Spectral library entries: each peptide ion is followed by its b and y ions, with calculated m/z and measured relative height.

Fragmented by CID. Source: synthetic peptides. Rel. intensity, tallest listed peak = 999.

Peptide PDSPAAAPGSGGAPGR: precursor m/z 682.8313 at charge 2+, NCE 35
213.087|20 (b2)
300.119|60 (b3)
329.193|60 (y3)
457.252|10 (y5)
468.209|30 (b5)
514.273|30 (y6)
533.275|120 (y13^2+)
539.246|80 (b6)
576.791|120 (y14^2+)
610.283|320 (b7)
658.327|20 (y8)
755.379|999 (y9)
826.417|250 (y10)
851.389|20 (b10)
897.454|110 (y11)
968.491|30 (y12)
1036.469|60 (b13)
1065.544|120 (y13)
1152.576|30 (y14)

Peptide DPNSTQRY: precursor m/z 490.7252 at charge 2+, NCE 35
182.081|155 (y1)
213.087|237 (b2)
327.130|155 (b3)
338.182|350 (y2)
384.685|216 (y6^2+)
400.188|515 (b7^2+)
414.162|391 (b4)
433.212|999 (y7^2+)
466.241|608 (y3)
515.210|93 (b5)
567.289|937 (y4)
643.268|93 (b6)
654.321|927 (y5)
768.363|463 (y6)
799.369|196 (b7)

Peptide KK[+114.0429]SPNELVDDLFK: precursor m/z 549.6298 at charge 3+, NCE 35
294.181|30 (y2)
335.188|80 (b5^2+)
368.697|80 (y6^2+)
371.240|50 (b2)
399.709|350 (b6^2+)
407.265|20 (y3)
425.239|200 (y7^2+)
456.251|969 (b7^2+)
458.272|50 (b3)
489.761|30 (y8^2+)
505.785|669 (b8^2+)
522.292|80 (y4)
563.299|20 (b9^2+)
595.309|60 (y10^2+)
620.812|30 (b10^2+)
637.319|559 (y5)
638.825|190 (y11^2+)
669.368|90 (b5)
677.354|80 (b11^2+)
736.388|999 (y6)
750.888|120 (b12^2+)
759.894|40 (y12^2+)
798.410|150 (b6)
849.472|200 (y7)
911.495|40 (b7)
978.514|50 (y8)

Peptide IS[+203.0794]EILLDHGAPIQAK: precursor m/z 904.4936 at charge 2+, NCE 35
346.208|70 (y3)
468.749|10 (y9^2+)
525.291|20 (y10^2+)
556.345|889 (y5)
581.833|80 (y11^2+)
627.382|110 (y6)
638.375|130 (y12^2+)
684.404|370 (y7)
702.896|100 (y13^2+)
821.463|490 (y8)
847.952|20 (y14^2+)
936.490|470 (y9)
987.524|20 (b7)
1049.574|999 (y10)
1124.583|70 (b8)
1162.658|270 (y11)
1181.605|30 (b9)
1252.642|370 (b10)
1275.742|90 (y12)
1404.785|40 (y13)
1462.779|70 (b12)
1590.837|60 (b13)
1661.875|30 (b14)

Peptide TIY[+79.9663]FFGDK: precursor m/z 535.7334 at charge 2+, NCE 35
215.139|120 (b2)
319.161|30 (y3)
458.169|60 (b3)
466.230|30 (y4)
485.210|60 (y7^2+)
605.237|20 (b4)
613.298|80 (y5)
856.328|999 (y6)
924.354|10 (b7)
969.412|10 (y7)

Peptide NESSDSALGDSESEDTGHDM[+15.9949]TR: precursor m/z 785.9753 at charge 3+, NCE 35
244.093|40 (b2)
331.125|10 (b3)
533.184|20 (b5)
582.733|10 (y10^2+)
620.216|10 (b6)
691.253|70 (b7)
732.309|20 (y6)
748.284|110 (y13^2+)
776.794|370 (y14^2+)
804.337|30 (b8)
833.357|290 (y7)
861.358|10 (b9)
868.855|140 (y16^2+)
912.371|170 (y17^2+)
969.885|180 (y18^2+)
1013.401|330 (y19^2+)
1056.917|999 (y20^2+)